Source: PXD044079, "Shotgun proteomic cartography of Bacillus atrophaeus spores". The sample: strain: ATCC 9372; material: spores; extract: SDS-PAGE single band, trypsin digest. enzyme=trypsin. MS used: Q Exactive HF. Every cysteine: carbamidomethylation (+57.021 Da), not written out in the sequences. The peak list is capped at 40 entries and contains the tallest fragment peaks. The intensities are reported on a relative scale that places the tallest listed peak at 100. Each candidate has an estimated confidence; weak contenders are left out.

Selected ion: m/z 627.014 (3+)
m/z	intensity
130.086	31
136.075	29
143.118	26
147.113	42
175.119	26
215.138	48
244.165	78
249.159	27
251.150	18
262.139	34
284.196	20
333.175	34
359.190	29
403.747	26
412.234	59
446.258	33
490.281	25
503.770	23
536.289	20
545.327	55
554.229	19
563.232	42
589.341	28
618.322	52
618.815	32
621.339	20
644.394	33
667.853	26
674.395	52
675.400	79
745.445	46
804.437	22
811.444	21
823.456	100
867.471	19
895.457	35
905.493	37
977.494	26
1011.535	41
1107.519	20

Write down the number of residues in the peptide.
It contains 18 residues.

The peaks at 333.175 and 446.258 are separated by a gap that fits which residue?
The gap comes to 113.083. The residue that fits is leucine or isoleucine (L/I), residue mass 113.084.

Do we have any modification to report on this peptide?
Nope.

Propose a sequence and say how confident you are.
IGDHLKGIGDQTVVIADK - very strong

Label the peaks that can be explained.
{"y1": 147.113, "y2": 262.139, "y3": 333.175, "y4": 446.258, "y5": 545.327, "y6": 644.394, "y7": 745.445, "b5": 536.289, "b10++": 503.770, "b12++": 618.322, "b13++": 667.853, "y1-NH3": 130.086, "a2": 143.118, "precursor-NH3+++": 621.339, "int VIA": 284.196}

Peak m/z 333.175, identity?
m/z 333.175, ion y3, the last 3 residues (ADK), charge 1+.